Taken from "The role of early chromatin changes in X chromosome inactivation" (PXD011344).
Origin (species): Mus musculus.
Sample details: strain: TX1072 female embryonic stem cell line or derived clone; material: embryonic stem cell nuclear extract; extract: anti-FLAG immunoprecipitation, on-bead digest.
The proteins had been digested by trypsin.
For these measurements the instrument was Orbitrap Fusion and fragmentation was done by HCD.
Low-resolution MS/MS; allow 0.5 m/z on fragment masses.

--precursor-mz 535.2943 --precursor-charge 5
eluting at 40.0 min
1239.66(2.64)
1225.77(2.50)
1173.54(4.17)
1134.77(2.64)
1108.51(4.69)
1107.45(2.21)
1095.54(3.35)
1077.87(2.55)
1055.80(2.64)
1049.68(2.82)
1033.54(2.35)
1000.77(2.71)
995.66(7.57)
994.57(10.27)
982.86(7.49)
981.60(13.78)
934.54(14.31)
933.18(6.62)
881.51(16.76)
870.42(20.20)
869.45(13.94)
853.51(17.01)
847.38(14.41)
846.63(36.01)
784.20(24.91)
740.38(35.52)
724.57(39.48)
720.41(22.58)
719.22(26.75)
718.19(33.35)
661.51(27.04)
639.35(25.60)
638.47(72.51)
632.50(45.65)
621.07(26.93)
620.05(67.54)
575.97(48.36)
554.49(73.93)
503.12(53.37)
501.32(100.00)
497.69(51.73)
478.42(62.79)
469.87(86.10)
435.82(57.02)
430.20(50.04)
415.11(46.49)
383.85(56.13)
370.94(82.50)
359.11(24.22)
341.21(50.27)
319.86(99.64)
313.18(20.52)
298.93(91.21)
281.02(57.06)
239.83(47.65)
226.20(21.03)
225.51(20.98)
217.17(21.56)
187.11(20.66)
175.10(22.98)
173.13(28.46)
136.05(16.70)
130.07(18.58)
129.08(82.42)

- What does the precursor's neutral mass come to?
  Multiplying (m/z − 1.00728) by 5 gives a neutral mass of 2671.435 Da.

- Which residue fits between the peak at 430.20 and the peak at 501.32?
  The gap is 71.12, which matches alanine (A), residue mass 71.04.

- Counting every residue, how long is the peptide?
  The peptide has 23 residues.

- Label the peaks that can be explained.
  175.10 → y1 +R
359.11 → y3 +SP
430.20 → y4 +A
501.32 → y5 +A
638.47 → y6 +H
319.86 → y6^2+
383.85 → y7^2+ +K
881.51 → y8 +D
994.57 → y9 +L
554.49 → y10^2+ +L
620.05 → y11^2+ +M
846.63 → y15^2+
341.21 → b3 +RIA
478.42 → b4 +H
239.83 → b4^2+
740.38 → b6 +FD
370.94 → b6^2+
853.51 → b7 +L
981.60 → b8 +K
661.51 → b11^2+ +PEN
718.19 → b12^2+ +I
129.08 → a1
313.18 → b5^2+ or a3
639.35 → y6 iso1
995.66 → y9 iso1

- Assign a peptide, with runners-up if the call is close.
  RIAHFDLKPENIMLLDKHAASPR (99%)

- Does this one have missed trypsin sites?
  Number missed: 2, directly after R1 and K17.